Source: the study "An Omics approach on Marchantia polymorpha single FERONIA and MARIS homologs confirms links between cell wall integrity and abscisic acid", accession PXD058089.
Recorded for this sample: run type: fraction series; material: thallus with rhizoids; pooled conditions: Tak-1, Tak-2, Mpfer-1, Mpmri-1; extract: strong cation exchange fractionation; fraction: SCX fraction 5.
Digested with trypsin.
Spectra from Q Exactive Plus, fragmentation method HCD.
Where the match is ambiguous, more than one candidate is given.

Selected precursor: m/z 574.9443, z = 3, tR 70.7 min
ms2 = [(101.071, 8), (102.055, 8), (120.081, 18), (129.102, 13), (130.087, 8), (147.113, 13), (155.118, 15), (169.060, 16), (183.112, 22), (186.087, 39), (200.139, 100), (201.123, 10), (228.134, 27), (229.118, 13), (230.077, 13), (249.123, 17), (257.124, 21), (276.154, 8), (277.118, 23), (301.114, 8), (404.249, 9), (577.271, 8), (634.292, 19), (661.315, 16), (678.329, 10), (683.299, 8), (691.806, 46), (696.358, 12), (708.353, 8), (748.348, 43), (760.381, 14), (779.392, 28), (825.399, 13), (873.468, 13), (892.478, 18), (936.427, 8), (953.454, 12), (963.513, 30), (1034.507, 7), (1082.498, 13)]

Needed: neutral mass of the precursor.
First m/z − 1.00728, then × 3: 1721.811 Da.

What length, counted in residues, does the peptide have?
14 residues long.

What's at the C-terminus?
Lysine, symbol K.

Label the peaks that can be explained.
y1 147.113; y2 276.154; y3 404.249; y5 696.358; y6 825.399; y7 953.454; y8 1082.498; y9++ 577.271; y10++ 634.292; y11++ 691.806; y12++ 748.348; b2 228.134; y1-H2O 129.102; y1-NH3 130.087; y7-NH3 936.427; y11-NH3++ 683.299; a2 200.139; int ID-CO 201.123; int ID 229.118; int DN 230.077; int DNA 301.114; Imm-Q 101.071; Imm-E 102.055

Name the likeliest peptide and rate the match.
NLIDNAEQEYEKEK (0.99)
Probable second peptide in the scan: GQALADEFGIK, 2+, precursor 574.80. Ions: b2 186.087; b3 257.124; y6 708.353; y7 779.392; y8 892.478; y9 963.513